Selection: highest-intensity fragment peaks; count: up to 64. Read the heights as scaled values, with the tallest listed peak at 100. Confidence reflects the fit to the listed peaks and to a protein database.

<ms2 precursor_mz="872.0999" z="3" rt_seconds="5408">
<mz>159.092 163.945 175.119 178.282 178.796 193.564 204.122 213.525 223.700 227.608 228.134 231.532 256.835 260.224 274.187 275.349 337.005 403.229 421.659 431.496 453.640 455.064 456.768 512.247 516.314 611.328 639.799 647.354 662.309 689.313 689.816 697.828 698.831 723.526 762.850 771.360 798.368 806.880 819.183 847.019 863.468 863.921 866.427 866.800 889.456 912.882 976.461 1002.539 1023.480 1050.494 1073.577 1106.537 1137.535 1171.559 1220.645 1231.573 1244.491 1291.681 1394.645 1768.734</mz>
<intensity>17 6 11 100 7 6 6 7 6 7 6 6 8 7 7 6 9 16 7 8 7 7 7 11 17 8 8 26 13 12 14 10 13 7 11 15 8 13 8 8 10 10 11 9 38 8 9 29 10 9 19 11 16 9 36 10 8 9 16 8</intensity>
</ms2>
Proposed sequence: YSRPNYIENWAFALNQMIEVR
Certainty: 99%
Modifications: none; Formula: C119H176N32O33S; Calculated monoisotopic mass: 2613.2798 Da; Precursor mass error: -0.7 ppm; Share of listed intensity explained: 53%; Organism: Bacillus subtilis
Peak annotations: 159.092 Imm-W; 175.119 y1; 228.134 internal LN; 274.187 y2; 403.229 y3; 512.247 b8^2+; 516.314 y4; 647.354 y5; 662.309 b10^2+; 689.313 b11-NH3^2+; 689.816 b11-NH3^2+ iso1; 697.828 b11^2+; 762.850 b12-NH3^2+; 771.360 b12^2+; 798.368 b13-NH3^2+; 806.880 b13^2+; 866.427 precursor-NH3^3+; 889.456 y7; 1002.539 y8; 1023.480 b8; 1073.577 y9; 1106.537 b18^2+; 1137.535 b9; 1220.645 y10; 1291.681 y11; 1394.645 b11

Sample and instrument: In terms of species, the sample is from Bacillus subtilis subsp. subtilis str. 168. Cells crosslinked in suspension with DSSO, lysed; soluble proteome fractionated by protein SEC into pools; tryptic digestion; crosslinked peptides enriched by SCX and separated by peptide SEC; Orbitrap Fusion Lumos or Q Exactive HF LC-MS/MS. Recorded for this sample: strain: 168; material: cells, soluble proteome; treatment: in-cell crosslinking with DSSO; extract: crosslinked peptides enriched by cation exchange and size exclusion chromatography. The peptides result from digestion with trypsin. The mass spectrometer used for acquisition was Orbitrap Fusion Lumos.